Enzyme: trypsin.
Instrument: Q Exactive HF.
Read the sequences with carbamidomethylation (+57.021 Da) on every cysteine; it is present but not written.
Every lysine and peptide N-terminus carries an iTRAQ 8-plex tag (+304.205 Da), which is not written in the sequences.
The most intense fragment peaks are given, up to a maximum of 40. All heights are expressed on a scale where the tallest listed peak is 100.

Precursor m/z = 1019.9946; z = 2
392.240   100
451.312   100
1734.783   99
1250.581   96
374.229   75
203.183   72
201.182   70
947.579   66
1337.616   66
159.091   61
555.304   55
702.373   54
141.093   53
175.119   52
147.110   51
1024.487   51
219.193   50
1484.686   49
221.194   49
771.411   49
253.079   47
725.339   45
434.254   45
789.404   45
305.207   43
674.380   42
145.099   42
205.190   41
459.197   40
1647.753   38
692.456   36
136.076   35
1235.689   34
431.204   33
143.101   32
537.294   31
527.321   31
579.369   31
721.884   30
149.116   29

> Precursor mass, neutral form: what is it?
Neutral mass = 2 × (m/z − 1.00728) = 2037.975 Da.

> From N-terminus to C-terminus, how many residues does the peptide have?
Residues: 14.

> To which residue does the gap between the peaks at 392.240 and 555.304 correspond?
The distance between the peaks is 163.064, which fits the residue mass of tyrosine (Y), 163.063.

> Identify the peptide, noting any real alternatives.
SYFSPEGLEYNLCR - confident, 99%

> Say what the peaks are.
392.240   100 b1
451.312   100 unknown
1734.783   99 unknown
1250.581   96 y10
374.229   75 unknown
203.183   72 unknown
201.182   70 unknown
947.579   66 unknown
1337.616   66 y11
159.091   61 unknown
555.304   55 b2
702.373   54 b3
141.093   53 unknown
175.119   52 y1
147.110   51 unknown
1024.487   51 y8
219.193   50 unknown
1484.686   49 y12
221.194   49 unknown
771.411   49 b4-18
253.079   47 unknown
725.339   45 y5
434.254   45 unknown
789.404   45 b4
305.207   43 unknown
674.380   42 a3
145.099   42 unknown
205.190   41 unknown
459.197   40 unknown
1647.753   38 y13
692.456   36 unknown
136.076   35 imm. Y
1235.689   34 unknown
431.204   33 y3-17
143.101   32 unknown
537.294   31 b2-18
527.321   31 a2
579.369   31 unknown
721.884   30 unknown
149.116   29 unknown

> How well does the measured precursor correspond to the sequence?
The error is -1.3 ppm, given a calculated m/z of 1019.9959.

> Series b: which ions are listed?
b1, b2, b3 and b4.

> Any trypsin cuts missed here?
No.

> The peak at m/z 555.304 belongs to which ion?
m/z 555.304: b2, the first 2 residues (SY), charge 1+.